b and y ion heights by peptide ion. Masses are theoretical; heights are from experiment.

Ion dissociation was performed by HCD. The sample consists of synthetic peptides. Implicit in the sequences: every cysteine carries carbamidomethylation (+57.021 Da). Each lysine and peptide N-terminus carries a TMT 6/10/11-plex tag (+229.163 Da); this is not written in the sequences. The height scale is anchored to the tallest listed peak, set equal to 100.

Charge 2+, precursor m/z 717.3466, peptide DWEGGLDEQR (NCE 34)
175.119	4	y1
303.178	10	y2
345.197	6	b1
387.691	1	y7(2+)
432.220	9	y3
531.276	2	b2
547.247	1	y4
660.331	4	y5
717.341	100	b4
774.374	6	y7
887.446	2	b6
903.417	1	y8
1002.473	5	b7
1089.496	3	y9
1131.516	2	b8
1259.574	1	b9

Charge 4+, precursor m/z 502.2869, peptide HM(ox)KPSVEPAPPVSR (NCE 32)
175.119	4	y1
229.640	8	y4(2+)
257.636	2	b2(2+)
262.151	2	y2
278.166	80	y5(2+)
291.179	5	b3(3+)
323.530	3	b4(3+)
352.541	14	b5(3+)
361.219	4	y3
362.211	7	y7(2+)
367.229	5	b1
385.563	7	b6(3+)
428.578	34	b7(3+)
436.265	37	b3(2+)
458.272	61	y4
460.928	39	b8(3+)
484.608	2	b9(3+)
484.791	1	b4(2+)
528.307	14	b5(2+)
555.325	100	y5
577.841	27	b6(2+)
626.362	8	y6
642.363	81	b7(2+)
690.889	10	b8(2+)
723.415	33	y7
726.408	45	b9(2+)
852.457	2	y8

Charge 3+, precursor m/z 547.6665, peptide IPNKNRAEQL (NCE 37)
132.102	4	y1
260.160	2	y2
343.254	56	b1
456.308	12	b4(2+)
513.329	9	b5(2+)
544.325	2	y7(2+)
554.350	1	b3
591.380	1	b6(2+)
649.873	100	y9(2+)
691.419	2	b8(2+)
730.384	2	y6
755.449	2	b9(2+)
1298.738	2	y9

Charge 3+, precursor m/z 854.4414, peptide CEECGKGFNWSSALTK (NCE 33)
376.276	100	y1
390.201	15	b1
477.323	51	y2
519.243	18	b2
590.407	28	y3
611.802	20	b6(2+)
640.312	15	b7(2+)
648.286	16	b3
661.445	21	y4
713.847	21	b8(2+)
748.477	43	y5
770.868	73	b9(2+)
808.317	7	b4
835.509	48	y6
863.908	34	b10(2+)
877.504	32	y12(2+)
907.424	30	b11(2+)
950.940	19	b12(2+)
957.519	21	y13(2+)
986.458	31	b13(2+)
1021.588	21	y7
1022.040	9	y14(2+)
1043.000	23	b14(2+)
1086.562	11	y15(2+)
1093.524	11	b15(2+)
1135.631	15	y8

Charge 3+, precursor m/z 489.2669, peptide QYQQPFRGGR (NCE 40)
120.081	7	F immonium
175.119	36	y1
223.135	2	y4(2+)
232.140	5	y2
289.162	42	y3
296.669	2	y5(2+)
345.196	19	y6(2+)
358.229	100	b1
409.225	5	y7(2+)
445.263	2	y4
473.254	8	y8(2+)
521.292	63	b2
554.786	24	y9(2+)
589.319	3	b7(2+)
592.331	1	y5
649.351	38	b3
689.384	8	y6
777.409	10	b4
817.443	2	y7
945.501	1	y8
1108.565	1	y9

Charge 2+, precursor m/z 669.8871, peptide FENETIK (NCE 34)
376.276	100	y1
377.239	46	b1
489.360	32	y2
506.281	54	b2
590.407	45	y3
620.324	20	b3
719.450	16	y4
749.367	38	b4
833.493	32	y5
850.414	30	b5
962.536	29	y6
963.498	32	b6

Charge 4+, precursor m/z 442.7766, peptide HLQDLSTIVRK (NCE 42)
184.118	10	b1(2+)
304.690	5	b3(2+)
316.226	3	y3(2+)
362.203	11	b4(2+)
367.229	100	b1
372.768	3	y4(2+)
376.276	19	y1
423.292	7	y5(2+)
466.808	23	y6(2+)
480.313	18	b2
523.350	18	y7(2+)
580.864	12	y8(2+)
608.372	2	b3
631.445	1	y3
644.893	4	y9(2+)
723.399	6	b4

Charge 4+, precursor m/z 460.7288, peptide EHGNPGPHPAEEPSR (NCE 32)
175.119	9	y1
180.106	3	y3(2+)
248.639	49	b2(2+)
262.151	2	y2
277.150	35	b3(2+)
334.172	100	b4(2+)
352.512	9	b8(3+)
359.204	63	y3
382.698	6	b5(2+)
384.863	2	b9(3+)
391.860	13	y11(3+)
393.193	90	y7(2+)
408.542	4	b10(3+)
411.209	68	b6(2+)
451.556	5	b11(3+)
459.735	6	b7(2+)
461.723	7	y8(2+)
488.246	24	y4
494.571	5	b12(3+)
496.272	19	b2
510.249	7	y9(2+)
528.265	38	b8(2+)
538.760	17	y10(2+)
553.293	17	b3
587.286	97	y11(2+)
617.289	58	y5
644.307	4	y12(2+)
667.336	46	b4
672.818	6	y13(2+)
676.831	4	b11(2+)
688.326	58	y6
741.352	3	b12(2+)
764.389	2	b5
785.379	88	y7
821.410	25	b6
922.438	5	y8
1019.490	3	y9
1076.512	2	y10